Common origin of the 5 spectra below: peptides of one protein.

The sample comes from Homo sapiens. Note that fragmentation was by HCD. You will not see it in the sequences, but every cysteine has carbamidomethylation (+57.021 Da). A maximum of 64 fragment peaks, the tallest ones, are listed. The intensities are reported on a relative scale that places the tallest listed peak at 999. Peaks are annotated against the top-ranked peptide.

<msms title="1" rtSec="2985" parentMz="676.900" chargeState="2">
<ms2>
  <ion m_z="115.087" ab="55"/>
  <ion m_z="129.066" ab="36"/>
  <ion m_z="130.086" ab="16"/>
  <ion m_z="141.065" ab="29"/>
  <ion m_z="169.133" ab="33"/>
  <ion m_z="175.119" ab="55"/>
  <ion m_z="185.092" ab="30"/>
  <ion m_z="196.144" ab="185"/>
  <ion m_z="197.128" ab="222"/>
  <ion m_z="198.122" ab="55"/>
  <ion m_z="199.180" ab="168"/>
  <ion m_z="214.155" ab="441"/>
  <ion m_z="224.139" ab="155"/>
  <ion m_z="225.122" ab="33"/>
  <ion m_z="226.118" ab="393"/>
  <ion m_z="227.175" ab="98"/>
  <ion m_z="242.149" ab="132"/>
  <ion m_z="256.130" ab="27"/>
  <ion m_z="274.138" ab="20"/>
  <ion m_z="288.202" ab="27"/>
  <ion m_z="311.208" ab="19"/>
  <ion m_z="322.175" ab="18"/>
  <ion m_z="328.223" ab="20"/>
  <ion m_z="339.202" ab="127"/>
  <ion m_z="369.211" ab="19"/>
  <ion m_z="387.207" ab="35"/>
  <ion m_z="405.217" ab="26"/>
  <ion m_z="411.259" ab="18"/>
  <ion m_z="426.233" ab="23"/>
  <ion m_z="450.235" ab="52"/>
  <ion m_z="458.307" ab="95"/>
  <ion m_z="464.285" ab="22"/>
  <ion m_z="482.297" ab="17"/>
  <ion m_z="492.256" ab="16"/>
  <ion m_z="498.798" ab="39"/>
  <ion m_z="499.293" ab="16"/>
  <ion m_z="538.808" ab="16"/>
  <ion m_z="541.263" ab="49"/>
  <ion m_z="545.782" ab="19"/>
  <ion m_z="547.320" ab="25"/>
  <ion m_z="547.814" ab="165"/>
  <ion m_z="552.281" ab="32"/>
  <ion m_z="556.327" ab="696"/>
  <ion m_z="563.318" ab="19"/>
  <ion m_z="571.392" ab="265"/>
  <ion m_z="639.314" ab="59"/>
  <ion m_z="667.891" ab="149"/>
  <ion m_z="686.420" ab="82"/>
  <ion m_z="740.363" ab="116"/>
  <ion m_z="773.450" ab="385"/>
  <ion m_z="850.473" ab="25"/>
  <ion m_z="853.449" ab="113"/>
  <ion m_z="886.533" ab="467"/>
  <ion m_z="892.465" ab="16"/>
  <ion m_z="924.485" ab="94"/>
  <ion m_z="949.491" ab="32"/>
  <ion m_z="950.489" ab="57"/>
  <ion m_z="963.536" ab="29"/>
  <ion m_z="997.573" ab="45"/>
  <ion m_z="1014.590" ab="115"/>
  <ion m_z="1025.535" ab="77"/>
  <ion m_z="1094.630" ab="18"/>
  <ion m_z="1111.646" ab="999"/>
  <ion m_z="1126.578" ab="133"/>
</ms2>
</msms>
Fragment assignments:
y1 +R	175.119
y2 +L	288.202
y4 +GL	458.307
y5 +L	571.392
y6 +D	686.420
y7 +S	773.450
y8 +L	886.533
y9 +Q	1014.590
y10 +P	1111.646
y10 2+	556.327
b2 +QL	242.149
b3 +P	339.202
y9-NH3	997.573
y9-H2O 2+	498.798
y10-H2O 2+	547.320
y10-NH3 2+	547.814
b2-H2O	224.139
b2-NH3	225.122
b3-NH3	322.175
b4-NH3	450.235
b5-NH3	563.318
a2	214.155
a3	311.208
parent-H2O 2+	667.891
internal PQ-CO	198.122
internal LL-CO	199.180
internal PQ	226.118
internal LL	227.175
internal PQLS	426.233
internal PQLSD	541.263
Best candidate: QLPQLSDLGLLR - confident

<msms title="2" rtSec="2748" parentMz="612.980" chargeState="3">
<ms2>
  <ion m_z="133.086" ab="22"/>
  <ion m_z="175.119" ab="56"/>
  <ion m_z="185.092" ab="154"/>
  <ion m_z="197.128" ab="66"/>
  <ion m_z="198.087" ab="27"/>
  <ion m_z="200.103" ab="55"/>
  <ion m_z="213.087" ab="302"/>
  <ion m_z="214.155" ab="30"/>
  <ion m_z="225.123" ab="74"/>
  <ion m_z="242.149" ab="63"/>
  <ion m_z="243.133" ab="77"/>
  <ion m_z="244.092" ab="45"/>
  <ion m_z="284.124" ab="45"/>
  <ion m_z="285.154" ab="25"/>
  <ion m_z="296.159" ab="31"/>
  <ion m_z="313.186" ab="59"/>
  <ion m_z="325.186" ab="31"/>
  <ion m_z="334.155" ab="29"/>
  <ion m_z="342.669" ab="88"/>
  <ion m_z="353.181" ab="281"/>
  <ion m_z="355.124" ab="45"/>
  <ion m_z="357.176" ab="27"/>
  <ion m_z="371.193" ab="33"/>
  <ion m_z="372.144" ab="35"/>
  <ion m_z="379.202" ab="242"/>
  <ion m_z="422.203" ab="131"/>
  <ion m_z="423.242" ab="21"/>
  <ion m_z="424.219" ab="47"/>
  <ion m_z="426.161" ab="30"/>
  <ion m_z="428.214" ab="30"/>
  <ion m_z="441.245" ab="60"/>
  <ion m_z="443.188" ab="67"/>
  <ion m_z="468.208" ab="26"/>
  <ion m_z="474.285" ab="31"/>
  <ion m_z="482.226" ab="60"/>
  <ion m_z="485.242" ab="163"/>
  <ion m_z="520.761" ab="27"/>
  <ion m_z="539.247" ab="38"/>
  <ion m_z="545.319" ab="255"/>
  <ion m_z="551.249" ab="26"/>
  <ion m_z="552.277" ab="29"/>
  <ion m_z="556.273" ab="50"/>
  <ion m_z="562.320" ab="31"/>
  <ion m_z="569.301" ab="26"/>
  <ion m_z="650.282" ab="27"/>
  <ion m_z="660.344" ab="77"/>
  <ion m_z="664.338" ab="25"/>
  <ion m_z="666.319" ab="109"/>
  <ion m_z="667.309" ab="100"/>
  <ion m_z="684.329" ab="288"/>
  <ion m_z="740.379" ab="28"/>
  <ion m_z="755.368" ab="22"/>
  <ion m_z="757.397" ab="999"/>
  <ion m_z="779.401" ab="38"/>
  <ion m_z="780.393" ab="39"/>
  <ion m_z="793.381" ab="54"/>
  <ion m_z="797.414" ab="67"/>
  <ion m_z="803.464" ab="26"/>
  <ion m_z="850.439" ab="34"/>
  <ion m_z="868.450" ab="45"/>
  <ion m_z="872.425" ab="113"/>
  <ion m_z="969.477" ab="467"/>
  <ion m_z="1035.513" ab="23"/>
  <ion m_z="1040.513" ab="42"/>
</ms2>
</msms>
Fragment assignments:
y1 +R	175.119
y3 +WL	474.285
y4 +A	545.319
y5 +D	660.344
y6 +P	757.397
y6 2+	379.202
y7 +D	872.425
y8 +P	969.477
y8 2+	485.242
y9 +A	1040.513
y9 2+	520.761
b2 +QI	242.149
b3 +A	313.186
b4 +Q	441.245
b5 +Q	569.301
b6 +D	684.329
b7 +L	797.414
b8 +A	868.450
b2-NH3	225.123
b3-NH3	296.159
b4-NH3	424.219
b5-NH3	552.277
b6-H2O	666.319
b6-NH3	667.309
b7-H2O	779.401
b7-NH3	780.393
b8-H2O	850.439
a2	214.155
internal PD-CO	185.092
internal AQ	200.103
internal PD	213.087
internal QD	244.092
internal APD	284.124
internal QDL	357.176
internal QDLA	428.214
internal AQQD	443.188
Best candidate: QIAQQDLAPDPDAWLR - confident

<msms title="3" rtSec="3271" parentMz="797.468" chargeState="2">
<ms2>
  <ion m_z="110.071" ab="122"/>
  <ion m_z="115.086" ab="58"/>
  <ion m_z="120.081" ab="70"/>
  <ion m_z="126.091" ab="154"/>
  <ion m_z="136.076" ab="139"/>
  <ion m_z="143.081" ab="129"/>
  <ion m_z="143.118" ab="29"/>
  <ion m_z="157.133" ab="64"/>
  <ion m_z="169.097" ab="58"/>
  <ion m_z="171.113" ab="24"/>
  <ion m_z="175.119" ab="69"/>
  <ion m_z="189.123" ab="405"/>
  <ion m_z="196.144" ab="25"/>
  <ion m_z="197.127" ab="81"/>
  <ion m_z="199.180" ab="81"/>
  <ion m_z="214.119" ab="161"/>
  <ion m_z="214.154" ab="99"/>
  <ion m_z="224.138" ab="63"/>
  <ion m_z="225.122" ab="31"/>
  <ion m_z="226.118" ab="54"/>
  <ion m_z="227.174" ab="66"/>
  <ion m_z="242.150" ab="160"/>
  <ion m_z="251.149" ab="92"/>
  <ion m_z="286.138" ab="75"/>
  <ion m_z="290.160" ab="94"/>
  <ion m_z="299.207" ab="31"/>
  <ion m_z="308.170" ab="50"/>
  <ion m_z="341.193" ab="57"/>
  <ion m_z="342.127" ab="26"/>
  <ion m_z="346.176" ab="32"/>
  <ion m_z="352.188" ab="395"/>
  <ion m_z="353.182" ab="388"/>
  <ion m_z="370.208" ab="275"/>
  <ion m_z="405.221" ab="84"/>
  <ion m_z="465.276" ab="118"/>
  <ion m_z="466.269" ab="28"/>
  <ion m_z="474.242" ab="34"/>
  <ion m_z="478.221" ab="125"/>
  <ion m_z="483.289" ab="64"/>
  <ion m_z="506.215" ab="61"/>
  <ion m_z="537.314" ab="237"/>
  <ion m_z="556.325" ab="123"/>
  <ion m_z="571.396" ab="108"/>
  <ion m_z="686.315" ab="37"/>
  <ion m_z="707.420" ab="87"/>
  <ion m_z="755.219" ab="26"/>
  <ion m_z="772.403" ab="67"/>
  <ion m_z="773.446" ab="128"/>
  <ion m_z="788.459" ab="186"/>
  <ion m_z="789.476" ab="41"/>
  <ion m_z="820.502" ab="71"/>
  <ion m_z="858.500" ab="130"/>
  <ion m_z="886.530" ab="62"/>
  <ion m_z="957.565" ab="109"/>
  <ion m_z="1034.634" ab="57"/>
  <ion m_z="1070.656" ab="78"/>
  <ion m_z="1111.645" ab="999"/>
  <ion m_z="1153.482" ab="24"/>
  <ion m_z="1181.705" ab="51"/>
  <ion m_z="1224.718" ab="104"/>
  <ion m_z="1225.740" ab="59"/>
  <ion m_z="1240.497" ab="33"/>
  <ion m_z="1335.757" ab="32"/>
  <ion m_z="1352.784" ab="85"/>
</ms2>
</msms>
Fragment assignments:
y1 +R	175.119
y5	571.396
y7 +SD	773.446
y8 +L	886.530
y10 +PQ	1111.645
y10 2+	556.325
y11 +L	1224.718
y12 +Q	1352.784
b2 +QL	242.150
b3 +Q	370.208
b4 +L	483.289
y12-NH3	1335.757
b2-H2O	224.138
b2-NH3	225.122
b3-NH3	353.182
b4-H2O	465.276
b4-NH3	466.269
a2	214.154
parent-H2O 2+	788.459
internal LG-CO	143.118
internal LG	171.113
internal LL-CO	199.180
internal PQ	226.118
internal LL	227.174
internal DLG	286.138
Best candidate: QLQLPQLSDLGLLR - confident

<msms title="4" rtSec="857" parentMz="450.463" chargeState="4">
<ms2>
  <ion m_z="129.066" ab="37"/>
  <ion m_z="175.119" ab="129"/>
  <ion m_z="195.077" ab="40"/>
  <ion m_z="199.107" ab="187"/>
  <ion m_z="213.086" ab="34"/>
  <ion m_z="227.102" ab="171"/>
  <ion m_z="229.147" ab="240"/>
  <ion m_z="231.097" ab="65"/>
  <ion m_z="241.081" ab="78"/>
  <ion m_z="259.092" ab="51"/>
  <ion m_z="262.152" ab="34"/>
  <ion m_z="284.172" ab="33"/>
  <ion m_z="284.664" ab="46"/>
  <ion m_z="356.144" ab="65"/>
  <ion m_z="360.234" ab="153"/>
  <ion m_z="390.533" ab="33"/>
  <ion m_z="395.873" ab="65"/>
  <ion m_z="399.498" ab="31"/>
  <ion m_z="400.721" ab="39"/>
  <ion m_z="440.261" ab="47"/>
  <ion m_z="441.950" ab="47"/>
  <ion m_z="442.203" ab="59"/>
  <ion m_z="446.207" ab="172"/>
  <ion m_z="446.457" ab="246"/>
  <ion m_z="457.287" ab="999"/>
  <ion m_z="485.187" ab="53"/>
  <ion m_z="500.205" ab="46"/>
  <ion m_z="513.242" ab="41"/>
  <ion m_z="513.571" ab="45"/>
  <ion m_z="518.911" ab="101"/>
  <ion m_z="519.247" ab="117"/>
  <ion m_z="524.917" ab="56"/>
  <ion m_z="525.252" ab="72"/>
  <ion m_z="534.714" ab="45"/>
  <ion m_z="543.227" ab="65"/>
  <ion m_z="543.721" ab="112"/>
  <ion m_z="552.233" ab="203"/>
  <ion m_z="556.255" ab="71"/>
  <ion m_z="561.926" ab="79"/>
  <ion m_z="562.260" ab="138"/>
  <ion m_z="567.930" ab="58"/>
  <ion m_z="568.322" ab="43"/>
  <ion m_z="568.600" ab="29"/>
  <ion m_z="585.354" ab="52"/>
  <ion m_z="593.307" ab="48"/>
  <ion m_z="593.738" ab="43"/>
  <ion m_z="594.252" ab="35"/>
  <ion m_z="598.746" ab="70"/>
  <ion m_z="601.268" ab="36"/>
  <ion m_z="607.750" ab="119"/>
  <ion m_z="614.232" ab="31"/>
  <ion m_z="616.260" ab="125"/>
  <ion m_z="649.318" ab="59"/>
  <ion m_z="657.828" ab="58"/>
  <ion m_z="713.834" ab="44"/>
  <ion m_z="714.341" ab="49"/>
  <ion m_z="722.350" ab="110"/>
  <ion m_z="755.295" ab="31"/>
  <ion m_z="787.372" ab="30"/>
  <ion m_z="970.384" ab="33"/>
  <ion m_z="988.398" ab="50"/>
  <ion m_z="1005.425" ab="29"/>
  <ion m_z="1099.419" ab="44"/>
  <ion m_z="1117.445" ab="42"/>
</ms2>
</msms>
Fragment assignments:
y1 +R	175.119
y3 +GK	360.234
y4 +P	457.287
y4 2+	229.147
y7 2+ +SQQ	400.721
y10 2+ +NRD	593.307
y10 3+	395.873
y11 2+ +E	657.828
y12 2+ +E	722.350
y13 3+ +E	524.917
y14 3+ +E	567.930
b2 +PE	227.102
b3 +E	356.144
b4 +E	485.187
b5 +E	614.232
b8 2+ +NRD	500.205
b9 2+ +S	543.721
b10 2+ +Q	607.750
y4-NH3	440.261
y5-NH3	568.322
y5-NH3 2+	284.664
y11-NH3 2+	649.318
y12-NH3 2+	713.834
b9-H2O 2+	534.714
b10-H2O 2+	598.746
a2	199.107
parent-NH3 4+	446.207
internal EE-CO	231.097
internal EE-H2O	241.081
internal EE	259.092
parent-NH3 4+ M+1	446.457
y13 3+ M+1	525.252
y12-NH3 2+ M+1	714.341
Best candidate: PEEEENRDSQQPGKR - confident

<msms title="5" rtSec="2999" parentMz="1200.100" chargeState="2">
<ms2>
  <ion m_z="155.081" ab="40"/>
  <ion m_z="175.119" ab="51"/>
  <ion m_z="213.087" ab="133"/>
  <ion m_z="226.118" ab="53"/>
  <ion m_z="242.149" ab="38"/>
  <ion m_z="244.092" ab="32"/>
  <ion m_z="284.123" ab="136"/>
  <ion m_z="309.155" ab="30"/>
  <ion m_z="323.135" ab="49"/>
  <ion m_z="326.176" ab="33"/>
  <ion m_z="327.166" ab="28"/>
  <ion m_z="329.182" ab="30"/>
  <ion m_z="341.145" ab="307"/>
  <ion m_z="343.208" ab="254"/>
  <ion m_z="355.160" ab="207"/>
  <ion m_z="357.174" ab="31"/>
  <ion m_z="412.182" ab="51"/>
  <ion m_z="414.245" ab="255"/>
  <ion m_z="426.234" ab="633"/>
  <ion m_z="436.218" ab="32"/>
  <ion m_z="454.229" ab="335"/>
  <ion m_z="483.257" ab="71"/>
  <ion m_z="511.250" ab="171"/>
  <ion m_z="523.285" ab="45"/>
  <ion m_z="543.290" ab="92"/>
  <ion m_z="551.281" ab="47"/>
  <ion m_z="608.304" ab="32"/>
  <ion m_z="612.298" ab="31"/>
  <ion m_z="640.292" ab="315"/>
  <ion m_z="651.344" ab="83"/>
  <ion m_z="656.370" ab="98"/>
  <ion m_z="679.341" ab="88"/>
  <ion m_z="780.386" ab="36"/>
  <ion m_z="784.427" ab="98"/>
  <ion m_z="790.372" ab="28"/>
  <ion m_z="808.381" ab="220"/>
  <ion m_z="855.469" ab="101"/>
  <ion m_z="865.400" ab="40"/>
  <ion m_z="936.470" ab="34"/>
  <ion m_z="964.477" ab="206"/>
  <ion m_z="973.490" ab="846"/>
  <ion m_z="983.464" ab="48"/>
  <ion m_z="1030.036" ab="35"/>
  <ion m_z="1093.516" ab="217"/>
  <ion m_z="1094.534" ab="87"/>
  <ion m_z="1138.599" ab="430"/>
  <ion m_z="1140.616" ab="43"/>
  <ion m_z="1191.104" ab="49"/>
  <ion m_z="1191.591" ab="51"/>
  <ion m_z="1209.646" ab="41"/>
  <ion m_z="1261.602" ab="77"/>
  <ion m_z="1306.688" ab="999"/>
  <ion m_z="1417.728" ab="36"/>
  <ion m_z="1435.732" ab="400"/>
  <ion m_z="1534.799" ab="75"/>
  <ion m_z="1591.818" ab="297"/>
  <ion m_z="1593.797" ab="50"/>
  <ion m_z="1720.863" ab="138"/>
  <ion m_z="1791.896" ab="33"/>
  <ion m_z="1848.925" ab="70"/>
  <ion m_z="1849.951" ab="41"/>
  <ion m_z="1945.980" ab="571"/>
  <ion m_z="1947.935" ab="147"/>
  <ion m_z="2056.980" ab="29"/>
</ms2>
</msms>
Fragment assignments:
y1 +R	175.119
y3 +PA	343.208
y4 +A	414.245
y5 +E	543.290
y6 +L	656.370
y7 +Q	784.427
y8 +A	855.469
y10 +PW	1138.599
y11 +A	1209.646
y12 +P	1306.688
y13 +E	1435.732
y14 +V	1534.799
y15 +G	1591.818
y16 +E	1720.863
y17 +A	1791.896
y18 +G	1848.925
y19 +P	1945.980
y19 2+	973.490
y20 2+ +L	1030.036
b2 +PD	213.087
b3 +A	284.123
b4 +G	341.145
b5 +L	454.229
b6 +P	551.281
b7 +G	608.304
b8 +A	679.341
b9 +E	808.381
b10 +G	865.400
b11 +V	964.477
b12 +E	1093.516
b14 +PA	1261.602
b21	2056.980
y13-H2O	1417.728
b4-H2O	323.135
b5-H2O	436.218
b9-H2O	790.372
a5	426.234
a6	523.285
a8	651.344
a9	780.386
parent-H2O 2+	1191.104
parent-NH3 2+	1191.591
internal PG	155.081
internal PGA	226.118
internal QL	242.149
internal DAG	244.092
internal PGAE	355.160
internal DAGL	357.174
internal PGAEG	412.182
internal PGAEGV	511.250
Best candidate: PDAGLPGAEGVEPAPWAQLEAPAR - confident

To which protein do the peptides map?
Fanconi anemia group E protein (FANCE, Q9HB96).

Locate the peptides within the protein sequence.
PDAGLPGAEGVEPAPWAQLEAPAR (4-27), QIAQQDLAPDPDAWLR (119-134), PEEEENRDSQQPGKR (186-200), QLQLPQLSDLGLLR (330-343), QLPQLSDLGLLR (332-343).

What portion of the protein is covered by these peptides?
They account for 69 of the protein's 536 residues (13%).